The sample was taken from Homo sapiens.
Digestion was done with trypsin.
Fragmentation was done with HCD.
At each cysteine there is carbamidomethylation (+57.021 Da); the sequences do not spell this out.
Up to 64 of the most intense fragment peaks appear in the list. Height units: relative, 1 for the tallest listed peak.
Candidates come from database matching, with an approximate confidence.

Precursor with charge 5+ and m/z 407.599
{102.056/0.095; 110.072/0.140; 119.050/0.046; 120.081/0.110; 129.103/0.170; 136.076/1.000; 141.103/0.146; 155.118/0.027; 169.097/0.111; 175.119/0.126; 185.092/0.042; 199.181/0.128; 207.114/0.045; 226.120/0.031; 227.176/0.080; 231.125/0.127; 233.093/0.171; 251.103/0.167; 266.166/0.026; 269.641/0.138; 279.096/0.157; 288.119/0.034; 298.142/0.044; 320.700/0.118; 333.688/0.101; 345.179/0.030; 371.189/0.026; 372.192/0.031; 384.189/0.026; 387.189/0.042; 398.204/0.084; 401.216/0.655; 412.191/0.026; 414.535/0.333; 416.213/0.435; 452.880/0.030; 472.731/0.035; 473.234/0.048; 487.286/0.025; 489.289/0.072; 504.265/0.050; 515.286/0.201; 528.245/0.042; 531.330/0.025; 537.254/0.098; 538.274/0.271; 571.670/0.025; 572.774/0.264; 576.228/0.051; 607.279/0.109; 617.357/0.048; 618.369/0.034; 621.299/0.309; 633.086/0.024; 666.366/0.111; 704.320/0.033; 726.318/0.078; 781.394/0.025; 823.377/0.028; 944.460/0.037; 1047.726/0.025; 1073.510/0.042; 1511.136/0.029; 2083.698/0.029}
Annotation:
  175.119 y(1)
  401.216 y(3)
  538.274 y(4)
  269.641 y(4)²⁺
  666.366 y(5)
  333.688 y(5)²⁺
  781.394 y(6)
  944.460 y(7)
  472.731 y(7)²⁺
  1073.510 y(8)
  537.254 y(8)²⁺
  572.774 y(9)²⁺
  621.299 y(10)²⁺
  414.535 y(10)³⁺
  452.880 y(11)³⁺
  345.179 b(3)
  416.213 b(4)
  515.286 b(5)
  384.189 y(3)-NH3
  528.245 y(8)-H2O²⁺
  398.204 b(4)-H2O
  487.286 a(5)
  141.103 int(PA-CO)
  169.097 int(PA)
  251.103 int(YD-CO)
  279.096 int(YD)
  288.119 int(TDA)
  298.142 int(PAE)
  387.189 int(TDAV)
  576.228 int(PAEYD)
  102.056 imm. E
  110.072 imm. H
  136.076 imm. Y
Peptide: KTDAVYDPAEYDKHPER
P(correct): 0.99
Mods: none; Formula: C89H132N24O31; Protein: Alpha-aminoadipic semialdehyde synthase, mitochondrial (AASS, Q9UDR5); Position in protein: 274-290; Taxon: Homo sapiens; Order not shown by the fragments: K1-D3, P15-E16